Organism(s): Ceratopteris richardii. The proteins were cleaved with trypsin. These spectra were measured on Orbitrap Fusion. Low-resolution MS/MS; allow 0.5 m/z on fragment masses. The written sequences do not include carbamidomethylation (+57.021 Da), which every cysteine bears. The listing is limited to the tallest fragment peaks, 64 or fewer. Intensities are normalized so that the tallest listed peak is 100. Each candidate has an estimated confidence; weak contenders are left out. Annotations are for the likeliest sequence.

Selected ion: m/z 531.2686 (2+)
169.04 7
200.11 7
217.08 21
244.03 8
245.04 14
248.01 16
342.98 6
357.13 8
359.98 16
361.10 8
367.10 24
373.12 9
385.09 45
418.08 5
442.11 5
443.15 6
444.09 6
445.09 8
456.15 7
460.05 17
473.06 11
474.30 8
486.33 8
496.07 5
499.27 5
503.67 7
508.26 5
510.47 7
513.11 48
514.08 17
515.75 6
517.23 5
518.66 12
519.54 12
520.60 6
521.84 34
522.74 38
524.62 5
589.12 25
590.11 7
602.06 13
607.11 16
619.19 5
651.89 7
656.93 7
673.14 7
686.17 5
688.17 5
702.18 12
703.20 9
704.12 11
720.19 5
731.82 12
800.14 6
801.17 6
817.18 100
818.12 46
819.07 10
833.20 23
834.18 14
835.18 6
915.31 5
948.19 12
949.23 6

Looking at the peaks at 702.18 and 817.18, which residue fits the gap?
That is a gap of 115.00, so it matches aspartate (D) (residue mass 115.03).

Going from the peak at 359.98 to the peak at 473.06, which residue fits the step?
Subtraction gives 113.08, which matches the residue mass of leucine or isoleucine (L/I) (113.08).

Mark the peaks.
y7 at 817.18, y7 13C at 818.12, parent-H2O²⁺ at 521.84, y5 at 589.12, a2 at 217.08, y4 at 460.05, b3 at 359.98, b2 at 245.04, b5 at 602.06, y6 at 702.18, y8 at 948.19, b4 at 473.06, y2-NH3 at 244.03, a4 at 445.09, b6 at 673.14, y5 13C at 590.11, b7 at 801.17, y7-NH3 at 800.14, y8 13C at 949.23, y4-H2O at 442.11, b8 at 915.31

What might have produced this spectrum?
  IMDLEAQNK | 0.99

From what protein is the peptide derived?
GDSL esterase/lipase (KP509_31G059900, A0A8T2R0A3), residues 167 to 175 (shared; other genes: 1).

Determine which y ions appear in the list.
y4, y5, y6, y7 and y8.

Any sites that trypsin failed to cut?
It has none.

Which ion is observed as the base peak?
m/z: 817.18 | Ion: y7 | Description: the last 7 residues (DLEAQNK), charge 1+